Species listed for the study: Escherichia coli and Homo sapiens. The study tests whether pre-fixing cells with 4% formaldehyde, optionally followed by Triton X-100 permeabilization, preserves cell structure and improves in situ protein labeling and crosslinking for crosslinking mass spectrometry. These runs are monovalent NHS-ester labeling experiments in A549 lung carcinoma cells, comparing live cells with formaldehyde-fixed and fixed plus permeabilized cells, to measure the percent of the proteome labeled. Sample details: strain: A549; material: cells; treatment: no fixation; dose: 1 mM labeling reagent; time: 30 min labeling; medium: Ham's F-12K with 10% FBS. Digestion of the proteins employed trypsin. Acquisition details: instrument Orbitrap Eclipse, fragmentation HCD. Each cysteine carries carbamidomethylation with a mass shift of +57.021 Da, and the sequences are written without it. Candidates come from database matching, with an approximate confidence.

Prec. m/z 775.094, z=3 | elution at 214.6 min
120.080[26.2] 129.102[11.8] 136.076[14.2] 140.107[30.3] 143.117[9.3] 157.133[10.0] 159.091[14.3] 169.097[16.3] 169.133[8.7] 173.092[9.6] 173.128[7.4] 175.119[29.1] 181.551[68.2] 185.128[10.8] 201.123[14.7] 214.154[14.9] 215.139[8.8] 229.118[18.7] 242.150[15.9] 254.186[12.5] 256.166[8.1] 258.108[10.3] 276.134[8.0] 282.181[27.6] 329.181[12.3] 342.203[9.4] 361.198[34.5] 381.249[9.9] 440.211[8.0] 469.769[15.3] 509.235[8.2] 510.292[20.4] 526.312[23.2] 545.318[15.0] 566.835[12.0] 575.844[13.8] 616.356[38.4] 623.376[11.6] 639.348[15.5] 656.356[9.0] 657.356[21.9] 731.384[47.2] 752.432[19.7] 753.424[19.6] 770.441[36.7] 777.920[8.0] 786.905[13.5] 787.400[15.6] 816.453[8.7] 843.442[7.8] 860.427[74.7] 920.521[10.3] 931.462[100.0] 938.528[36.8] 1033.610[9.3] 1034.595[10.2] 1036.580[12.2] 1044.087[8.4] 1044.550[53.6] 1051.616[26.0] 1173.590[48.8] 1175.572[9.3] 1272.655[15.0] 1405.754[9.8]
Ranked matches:
  QLSQSLLPAIVELAEDAK[+56.0262]WR (0.90)
Modified residues: propionylation on K18; Formula: C105H171N27O32; Monoisotopic mass: 2322.2583 Da; Share of listed intensity explained: 68%; Bond coverage: 15 of 19; Precursor neutral mass: 2322.260 Da
Fragment matches:
175.119  y1
361.198  y2
545.318  y3
616.356  y4
731.384  y5
860.427  y6
931.462  y7
1044.550  y8
1173.590  y9
1272.655  y10
242.150  b2
329.181  b3
657.356  b6
770.441  b7
938.528  b9
1051.616  b10
440.211  b4-NH3
639.348  b6-H2O
752.432  b7-H2O
920.521  b9-H2O
1033.610  b10-H2O
1034.595  b10-NH3
214.154  a2
157.133  int. AI-CO
169.097  int. PA
173.128  int. LS-CO
185.128  int. AI
201.123  int. LS
229.118  int. VE
256.166  int. AK[+56.0262]
282.181  int. LPA
342.203  int. IVE
381.249  int. PAIV
510.292  int. PAIVE
623.376  int. PAIVEL
159.091  imm(W)